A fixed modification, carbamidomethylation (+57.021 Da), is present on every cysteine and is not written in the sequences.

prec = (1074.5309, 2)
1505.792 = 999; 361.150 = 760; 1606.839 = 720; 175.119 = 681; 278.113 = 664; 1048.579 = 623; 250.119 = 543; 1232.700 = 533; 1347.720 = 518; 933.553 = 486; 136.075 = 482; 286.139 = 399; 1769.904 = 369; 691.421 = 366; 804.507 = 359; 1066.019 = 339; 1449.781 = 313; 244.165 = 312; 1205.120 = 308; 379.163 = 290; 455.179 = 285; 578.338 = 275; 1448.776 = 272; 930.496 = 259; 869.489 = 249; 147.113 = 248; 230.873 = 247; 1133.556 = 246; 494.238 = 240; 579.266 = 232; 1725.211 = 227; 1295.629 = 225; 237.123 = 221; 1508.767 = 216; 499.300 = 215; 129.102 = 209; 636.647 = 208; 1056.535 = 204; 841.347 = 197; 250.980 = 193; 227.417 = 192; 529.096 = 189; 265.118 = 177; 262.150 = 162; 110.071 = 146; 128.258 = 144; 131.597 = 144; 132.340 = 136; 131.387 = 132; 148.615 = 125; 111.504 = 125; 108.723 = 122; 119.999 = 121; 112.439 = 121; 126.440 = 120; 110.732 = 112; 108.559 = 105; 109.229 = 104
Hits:
1. NYTYTGTDAIDEIIFQKR 0.50
2. NYTYTGTDAIDEILFQKR 0.50
What each peak is under the best match:
y13	1505.792
b3-H2O	361.150
y14	1606.839
y1	175.119
b2	278.113
y8	1048.579
a2	250.119
y10	1232.700
y11	1347.720
y7	933.553
imm Y	136.075
y15	1769.904
y5	691.421
y6	804.507
parent-NH3²⁺	1066.019
y12 M+1	1449.781
b3	379.163
y4	578.338
y12	1448.776
int(YT-CO)	237.123
int(YT)	265.118

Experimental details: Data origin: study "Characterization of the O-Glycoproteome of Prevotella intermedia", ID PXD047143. The sample was sourced from Prevotella intermedia ATCC 25611 = DSM 20706. Experimental condition: strain: ATCC 25611. For digestion, trypsin was used. Tandem mass spectra were obtained on Orbitrap Fusion Lumos.